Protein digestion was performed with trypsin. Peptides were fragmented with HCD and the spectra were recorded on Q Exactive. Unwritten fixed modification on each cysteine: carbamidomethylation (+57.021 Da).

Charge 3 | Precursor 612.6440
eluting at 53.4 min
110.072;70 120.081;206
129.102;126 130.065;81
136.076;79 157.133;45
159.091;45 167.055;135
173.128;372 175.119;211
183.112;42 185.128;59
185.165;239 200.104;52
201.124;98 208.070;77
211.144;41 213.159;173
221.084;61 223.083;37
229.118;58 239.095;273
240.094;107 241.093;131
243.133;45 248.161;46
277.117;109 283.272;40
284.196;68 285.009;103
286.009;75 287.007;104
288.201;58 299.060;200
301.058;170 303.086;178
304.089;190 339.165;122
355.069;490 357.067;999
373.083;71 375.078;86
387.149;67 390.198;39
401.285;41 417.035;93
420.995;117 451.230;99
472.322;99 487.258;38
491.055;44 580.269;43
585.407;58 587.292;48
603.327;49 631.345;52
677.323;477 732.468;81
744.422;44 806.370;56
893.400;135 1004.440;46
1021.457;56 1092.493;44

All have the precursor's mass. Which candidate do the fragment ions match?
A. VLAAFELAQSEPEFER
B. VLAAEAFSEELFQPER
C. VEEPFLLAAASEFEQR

A fits best.

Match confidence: 99%
Fragment annotation:
m/z 175.12: y1
m/z 451.23: y3
m/z 580.27: y4
m/z 677.32: y5
m/z 339.17: y5^2
m/z 806.37: y6
m/z 893.40: y7
m/z 1021.46: y8
m/z 1092.49: y9
m/z 213.16: b2
m/z 284.20: b3
m/z 631.35: b6
m/z 744.42: b7
m/z 1004.44: y8-NH3
m/z 185.17: a2
m/z 390.20: internal-FEL
m/z 120.08: Imm-F